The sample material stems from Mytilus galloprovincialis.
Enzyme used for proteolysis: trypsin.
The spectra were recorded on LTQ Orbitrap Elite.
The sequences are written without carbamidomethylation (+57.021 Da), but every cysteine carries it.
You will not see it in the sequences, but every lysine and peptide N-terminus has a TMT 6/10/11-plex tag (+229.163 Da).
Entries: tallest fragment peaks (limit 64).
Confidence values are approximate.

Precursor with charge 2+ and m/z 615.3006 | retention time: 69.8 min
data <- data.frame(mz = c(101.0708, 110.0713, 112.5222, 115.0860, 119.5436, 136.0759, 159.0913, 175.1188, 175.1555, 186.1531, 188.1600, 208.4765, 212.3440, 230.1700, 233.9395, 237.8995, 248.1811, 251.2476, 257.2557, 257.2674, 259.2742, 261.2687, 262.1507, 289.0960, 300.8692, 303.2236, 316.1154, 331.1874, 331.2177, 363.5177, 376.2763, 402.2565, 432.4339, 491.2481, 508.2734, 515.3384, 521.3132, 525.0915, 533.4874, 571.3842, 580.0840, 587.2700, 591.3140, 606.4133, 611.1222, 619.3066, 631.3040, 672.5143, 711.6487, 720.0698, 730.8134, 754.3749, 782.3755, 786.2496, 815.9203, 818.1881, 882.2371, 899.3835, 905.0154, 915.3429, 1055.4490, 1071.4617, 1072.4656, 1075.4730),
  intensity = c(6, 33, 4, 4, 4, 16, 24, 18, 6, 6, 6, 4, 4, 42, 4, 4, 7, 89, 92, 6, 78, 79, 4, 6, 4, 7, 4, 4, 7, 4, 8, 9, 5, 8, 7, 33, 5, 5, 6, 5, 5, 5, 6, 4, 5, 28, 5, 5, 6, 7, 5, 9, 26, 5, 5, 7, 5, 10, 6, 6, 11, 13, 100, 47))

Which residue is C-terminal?
Arginine, symbol R.

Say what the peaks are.
  175.1188 y(1) +R
  262.1507 y(2) +S
  899.3835 y(6)
  331.2177 b(1) +T
  491.2481 b(2) +C
  619.3066 b(3) +Q
  782.3755 b(4) +Y
  303.2236 a(1)
  591.3140 a(3)
  754.3749 a(4)
  101.0708 imm Q
  136.0759 imm Y
  159.0913 imm W
  230.1700 intact tag

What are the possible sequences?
{"TCQYWSR": "95%"}